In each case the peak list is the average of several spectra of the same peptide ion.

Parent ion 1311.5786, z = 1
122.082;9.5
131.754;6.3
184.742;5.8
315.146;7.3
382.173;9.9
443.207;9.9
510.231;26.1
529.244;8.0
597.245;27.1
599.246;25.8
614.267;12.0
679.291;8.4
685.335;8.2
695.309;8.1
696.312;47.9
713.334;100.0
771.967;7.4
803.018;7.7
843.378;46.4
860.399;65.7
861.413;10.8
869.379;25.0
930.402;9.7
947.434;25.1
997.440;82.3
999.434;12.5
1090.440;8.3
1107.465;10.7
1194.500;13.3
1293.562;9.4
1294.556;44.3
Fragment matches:
y5 599.246
y8 +GNV 869.379
y9 +Q 997.440
b2 +WQ 315.146
b3 +Q 443.207
b5 +GN 614.267
b6 +V 713.334
b7 +F 860.399
b8 +S 947.434
b9 +C[+57.0215] 1107.465
b10 +S 1194.500
b5-NH3 597.245
b6-NH3 696.312
b7-NH3 843.378
b8-NH3 930.402
b9-NH3 1090.440
a6 685.335
prec-H2O 1293.562
prec-NH3 1294.556
b7 M+1 861.413
Interpretation: WQQGNVFSC[+57.0215]SV
Conf.: almost certain
Other candidates: none close
Elemental formula: C57H82N16O18S
Monoisotopic mass: 1310.5714 Da

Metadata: For these spectra the fragmentation method was HCD.